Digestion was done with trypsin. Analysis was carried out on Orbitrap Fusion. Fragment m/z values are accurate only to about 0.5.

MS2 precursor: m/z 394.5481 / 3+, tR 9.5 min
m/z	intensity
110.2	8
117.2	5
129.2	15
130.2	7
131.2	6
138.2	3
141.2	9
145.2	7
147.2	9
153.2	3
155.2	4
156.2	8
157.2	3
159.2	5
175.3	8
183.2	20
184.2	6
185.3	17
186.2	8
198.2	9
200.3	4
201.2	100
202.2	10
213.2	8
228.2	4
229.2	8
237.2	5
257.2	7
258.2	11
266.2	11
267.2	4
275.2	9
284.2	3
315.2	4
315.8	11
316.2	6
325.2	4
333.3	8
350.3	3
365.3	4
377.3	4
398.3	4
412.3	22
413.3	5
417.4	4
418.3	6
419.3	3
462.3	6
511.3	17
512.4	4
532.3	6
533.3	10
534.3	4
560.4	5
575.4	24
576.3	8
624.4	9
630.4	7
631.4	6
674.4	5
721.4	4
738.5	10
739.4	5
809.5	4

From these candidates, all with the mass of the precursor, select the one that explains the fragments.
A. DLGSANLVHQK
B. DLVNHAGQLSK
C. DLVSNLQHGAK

Option: A; peptide: DLGSANLVHQK.

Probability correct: 99%
Labelled peaks:
- 110.2: immonium H
- 147.2: y1+
- 201.2: a2+
- 229.2: b2+
- 257.2: y2-H2O+
- 258.2: a3+ or y2-NH3+
- 275.2: y2+
- 412.3: y3+
- 413.3: y3+ iso1
- 511.3: y4+
- 512.4: y4+ iso1
- 624.4: y5+
- 738.5: y6+
- 739.4: y6+ iso1
- 809.5: y7+